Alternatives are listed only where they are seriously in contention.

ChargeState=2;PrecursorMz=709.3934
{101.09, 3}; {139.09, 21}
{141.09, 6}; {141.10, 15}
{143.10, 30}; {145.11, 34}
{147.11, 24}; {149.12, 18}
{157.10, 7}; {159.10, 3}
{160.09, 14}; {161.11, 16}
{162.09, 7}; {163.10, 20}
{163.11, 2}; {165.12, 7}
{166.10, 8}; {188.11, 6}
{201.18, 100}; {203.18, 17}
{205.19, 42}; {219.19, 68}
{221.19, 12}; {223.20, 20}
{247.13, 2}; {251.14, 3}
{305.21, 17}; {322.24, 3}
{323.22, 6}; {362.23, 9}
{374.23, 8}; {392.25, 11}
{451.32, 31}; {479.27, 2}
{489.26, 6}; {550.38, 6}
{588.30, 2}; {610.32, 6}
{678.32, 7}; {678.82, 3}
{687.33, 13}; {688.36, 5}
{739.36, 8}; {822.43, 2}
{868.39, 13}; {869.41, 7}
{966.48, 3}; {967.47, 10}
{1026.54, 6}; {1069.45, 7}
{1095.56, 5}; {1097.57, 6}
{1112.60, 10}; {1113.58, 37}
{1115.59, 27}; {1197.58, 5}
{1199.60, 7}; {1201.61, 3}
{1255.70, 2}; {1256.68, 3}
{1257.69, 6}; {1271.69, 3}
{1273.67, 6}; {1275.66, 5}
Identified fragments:
y1: 451.32
whole tag: 305.21
b5: 868.39
b1: 392.25
b6: 967.47
b4: 739.36
b3: 610.32
y2: 550.38
y6: 1026.54
b2: 479.27
ID: [iTRAQ8plex]-SSMEEVK[iTRAQ8plex]
Confidence: 0.90
PTMs: an iTRAQ 8-plex tag on the N-terminus and an iTRAQ 8-plex tag on K7
Precursor error: -1.5 ppm
Protein match: Serine-threonine kinase receptor-associated protein (A0A3Q1FXH3)
Position in protein: 173-179
Protein's organism: Acanthochromis polyacanthus
Observed mass: 1416.772 Da
Order taken from the database: none

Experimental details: The specimen is from Acanthochromis polyacanthus. Digestion enzyme: trypsin. Acquired on Q Exactive HF.